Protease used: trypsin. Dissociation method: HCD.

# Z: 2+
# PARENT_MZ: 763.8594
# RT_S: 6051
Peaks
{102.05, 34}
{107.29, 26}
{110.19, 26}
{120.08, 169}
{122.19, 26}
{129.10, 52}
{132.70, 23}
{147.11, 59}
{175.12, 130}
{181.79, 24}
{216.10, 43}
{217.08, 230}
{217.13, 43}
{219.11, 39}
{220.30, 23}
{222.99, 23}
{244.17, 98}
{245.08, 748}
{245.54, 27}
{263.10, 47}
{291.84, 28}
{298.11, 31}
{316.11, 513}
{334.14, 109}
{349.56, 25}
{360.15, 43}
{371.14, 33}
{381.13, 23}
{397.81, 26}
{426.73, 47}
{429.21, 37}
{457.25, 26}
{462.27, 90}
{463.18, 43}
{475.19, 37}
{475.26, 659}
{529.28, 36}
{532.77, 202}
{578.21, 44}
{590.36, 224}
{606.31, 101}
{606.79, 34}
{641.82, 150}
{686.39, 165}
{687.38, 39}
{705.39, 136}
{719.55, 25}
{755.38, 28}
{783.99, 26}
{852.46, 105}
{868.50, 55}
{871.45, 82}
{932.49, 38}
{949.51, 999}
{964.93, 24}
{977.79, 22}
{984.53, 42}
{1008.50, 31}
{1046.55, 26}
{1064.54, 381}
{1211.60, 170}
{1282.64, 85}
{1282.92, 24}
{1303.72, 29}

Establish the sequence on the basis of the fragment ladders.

The 2+ precursor at m/z 763.8594 corresponds to a neutral mass of 1525.704 Da.

Here is the y series, read from the C-terminus and starting from water plus a proton (19.018):
y1 175.12: +156.10 = R
y 462.27: +287.15 = maybe M + R; order not shown
y 590.36: +128.09 = K
y 705.39: +115.03 = D
y 852.46: +147.07 = F
y 949.51: +97.05 = P
y 1064.54: +115.03 = D
y 1211.60: +147.06 = F
y 1282.64: +71.04 = A
Delta mass, final y ion to intact peptide (MH+): 244.07 = maybe D + E, or M(+15.99) + P; order not shown

The b-ion series, read from the N-terminus, with a start of 1.007 (one proton):
b2 245.08: +244.07 = maybe D + E, or M(+15.99) + P; order not shown
b3 316.11: +71.03 = A
b4 463.18: +147.07 = F
b5 578.21: +115.03 = D

That gives <gap 244.07>AFDPFDK<gap 287.15>R; these steps do not settle the rest.

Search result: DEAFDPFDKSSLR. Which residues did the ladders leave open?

244.07: DE, 244.070 by calculation
287.15: SSL, 287.148 by calculation
The whole peptide comes to 1525.705 Da, against 1525.704 measured.

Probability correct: 0.99
Interpreted peaks: imm. E = 102.05; imm. F = 120.08; y1 = 175.12; a2 = 217.08; int. AF = 219.11; b2 = 245.08; int. FD = 263.10; b3-18 = 298.11; b3 = 316.11; int. AFD = 334.14; int. FDP = 360.15; y7^2+ = 426.73; y4 = 462.27; b4 = 463.18; y8^2+ = 475.26; y9^2+ = 532.77; b5 = 578.21; y5 = 590.36; y10^2+ = 606.31; y11^2+ = 641.82; y6-18 = 687.38; y6 = 705.39; y7 = 852.46; y8-17 = 932.49; y8 = 949.51; y9 = 1064.54; y10 = 1211.60; y11 = 1282.64